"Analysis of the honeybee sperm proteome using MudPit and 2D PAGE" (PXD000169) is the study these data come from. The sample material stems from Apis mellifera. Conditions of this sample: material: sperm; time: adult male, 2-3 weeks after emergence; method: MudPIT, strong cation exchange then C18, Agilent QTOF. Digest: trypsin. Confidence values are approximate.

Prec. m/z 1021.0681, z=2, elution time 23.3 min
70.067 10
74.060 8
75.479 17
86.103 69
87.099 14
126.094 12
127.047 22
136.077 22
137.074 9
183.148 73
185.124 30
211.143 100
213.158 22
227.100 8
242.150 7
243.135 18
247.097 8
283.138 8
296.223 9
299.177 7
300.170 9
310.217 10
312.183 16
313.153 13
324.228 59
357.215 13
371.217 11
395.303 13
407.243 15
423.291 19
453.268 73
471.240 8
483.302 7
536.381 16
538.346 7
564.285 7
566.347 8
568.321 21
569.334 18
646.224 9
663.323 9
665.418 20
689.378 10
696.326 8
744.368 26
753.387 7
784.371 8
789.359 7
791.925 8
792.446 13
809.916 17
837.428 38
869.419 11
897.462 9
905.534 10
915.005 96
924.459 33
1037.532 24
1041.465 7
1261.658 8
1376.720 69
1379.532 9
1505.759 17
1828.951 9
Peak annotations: 568.321 -> y5+; 837.428 -> y8+ +PGD; 924.459 -> y9+ +S; 1037.532 -> y10+ +L; 1376.720 -> y13+ +PEI; 1505.759 -> y14+ +E; 753.387 -> y14++; 809.916 -> y15++ +I; 1828.951 -> y17+ +PI; 915.005 -> y17++; 213.158 -> b2+ +IV; 310.217 -> b3+ +P; 423.291 -> b4+ +I; 536.381 -> b5+ +I; 665.418 -> b6+ +E; 357.215 -> y3-NH3+; 1261.658 -> y12-H2O+; 744.368 -> y14-H2O++; 395.303 -> a4+; 324.228 -> internal PII; 453.268 -> internal PIIE; 70.067 -> Imm-P
Call: IVPIIEPEILSPGDHGINK
P(correct): 0.99
PTMs: none | Precursor error: -1.9 ppm | Explained intensity: 48% | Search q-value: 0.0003 | Protein: Fructose-bisphosphate aldolase (LOC725455, A0A7M7MTN4) | Taxon: Apis mellifera | Precursor neutral mass: 2040.122 Da